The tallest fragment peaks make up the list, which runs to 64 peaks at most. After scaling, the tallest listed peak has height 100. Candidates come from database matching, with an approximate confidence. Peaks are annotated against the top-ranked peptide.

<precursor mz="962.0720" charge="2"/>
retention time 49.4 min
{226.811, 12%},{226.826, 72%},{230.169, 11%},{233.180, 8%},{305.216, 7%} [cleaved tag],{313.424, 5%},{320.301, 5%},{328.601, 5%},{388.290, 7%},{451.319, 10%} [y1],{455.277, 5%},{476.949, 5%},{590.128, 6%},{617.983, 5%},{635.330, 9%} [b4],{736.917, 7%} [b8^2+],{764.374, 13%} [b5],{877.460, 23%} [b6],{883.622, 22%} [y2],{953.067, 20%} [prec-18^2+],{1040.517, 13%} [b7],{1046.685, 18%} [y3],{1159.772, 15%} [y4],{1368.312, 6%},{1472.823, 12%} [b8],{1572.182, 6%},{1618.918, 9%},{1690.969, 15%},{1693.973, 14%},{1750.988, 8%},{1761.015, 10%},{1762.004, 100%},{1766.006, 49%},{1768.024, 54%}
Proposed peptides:
- (+304.21)-GGSEELYK(+304.21)K(+304.21) | 0.99
Molecular formula: C68[13C]21H146N14[15N]6O25
Error: -0.0 ppm
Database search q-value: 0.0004
Measured neutral mass: 1922.129 Da
Order not shown by the fragments: G1-E4

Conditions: Proteins were subjected to digestion with trypsin. For these measurements the instrument was Orbitrap Fusion Lumos.